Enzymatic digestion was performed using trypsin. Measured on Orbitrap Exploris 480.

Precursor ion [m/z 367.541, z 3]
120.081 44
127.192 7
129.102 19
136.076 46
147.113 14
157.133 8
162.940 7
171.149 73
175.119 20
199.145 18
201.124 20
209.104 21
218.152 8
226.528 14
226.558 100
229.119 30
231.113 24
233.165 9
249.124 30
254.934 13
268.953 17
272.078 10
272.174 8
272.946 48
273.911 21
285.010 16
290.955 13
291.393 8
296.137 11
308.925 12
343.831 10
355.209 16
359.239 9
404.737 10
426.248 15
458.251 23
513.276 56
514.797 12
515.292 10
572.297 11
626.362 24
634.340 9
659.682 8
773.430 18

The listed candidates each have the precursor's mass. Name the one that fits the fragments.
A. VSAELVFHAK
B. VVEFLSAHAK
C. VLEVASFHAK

The answer is B.

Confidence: high, 99%
Peak identities:
120.081 imm(F)
129.102 y1-H2O
147.113 y1
171.149 a2
199.145 b2
201.124 y2-NH3
218.152 y2
296.137 int(SAH)
355.209 y3
426.248 y4
513.276 y5
626.362 y6
773.430 y7